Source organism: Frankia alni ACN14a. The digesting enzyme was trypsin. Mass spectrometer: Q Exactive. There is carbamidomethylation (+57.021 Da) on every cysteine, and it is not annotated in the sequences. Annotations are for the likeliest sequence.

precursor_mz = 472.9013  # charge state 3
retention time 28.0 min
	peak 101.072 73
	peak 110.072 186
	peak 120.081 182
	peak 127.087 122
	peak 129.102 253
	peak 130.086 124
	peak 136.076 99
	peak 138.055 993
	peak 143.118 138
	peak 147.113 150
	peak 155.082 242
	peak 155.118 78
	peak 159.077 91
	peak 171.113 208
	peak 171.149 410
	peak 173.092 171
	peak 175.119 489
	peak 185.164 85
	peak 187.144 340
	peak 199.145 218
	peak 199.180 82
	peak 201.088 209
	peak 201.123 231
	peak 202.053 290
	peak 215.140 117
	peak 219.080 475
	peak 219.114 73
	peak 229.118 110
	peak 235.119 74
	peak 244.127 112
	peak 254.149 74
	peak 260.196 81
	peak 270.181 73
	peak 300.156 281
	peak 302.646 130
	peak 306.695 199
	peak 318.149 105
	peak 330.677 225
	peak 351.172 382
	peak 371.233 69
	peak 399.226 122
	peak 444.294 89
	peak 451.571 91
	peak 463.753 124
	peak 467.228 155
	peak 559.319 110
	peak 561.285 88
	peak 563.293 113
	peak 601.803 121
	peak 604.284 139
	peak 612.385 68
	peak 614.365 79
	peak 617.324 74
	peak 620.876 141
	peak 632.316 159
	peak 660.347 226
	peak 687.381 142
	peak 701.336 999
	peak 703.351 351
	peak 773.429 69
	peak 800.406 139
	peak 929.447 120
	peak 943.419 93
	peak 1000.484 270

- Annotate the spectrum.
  {"y1": 175.119, "y3": 467.228, "y4": 604.284, "y4++": 302.646, "y5": 701.336, "y5++": 351.172, "y6": 800.406, "y7": 929.447, "y8": 1000.484, "b2": 219.080, "b3": 318.149, "b2-CH4SO": 155.082, "b3-CH4SO": 254.149, "p-CH4SO+++": 451.571, "int. VVA": 270.181, "int. VAE": 300.156, "int. VVAE": 399.226, "immonium H": 110.072, "immonium Y": 136.076}

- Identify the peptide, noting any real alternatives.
  AM[+15.9949]VVAEVPHYER
Confidence: near certain, 99%

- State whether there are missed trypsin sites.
  The peptide contains none.

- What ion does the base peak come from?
  The annotation at m/z 701.336 is y5, which stands for the last 5 residues (PHYER), charge 1+.

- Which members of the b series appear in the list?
  b2 and b3.

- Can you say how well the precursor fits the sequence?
  The expected m/z is 472.9029, making the error -3.3 ppm.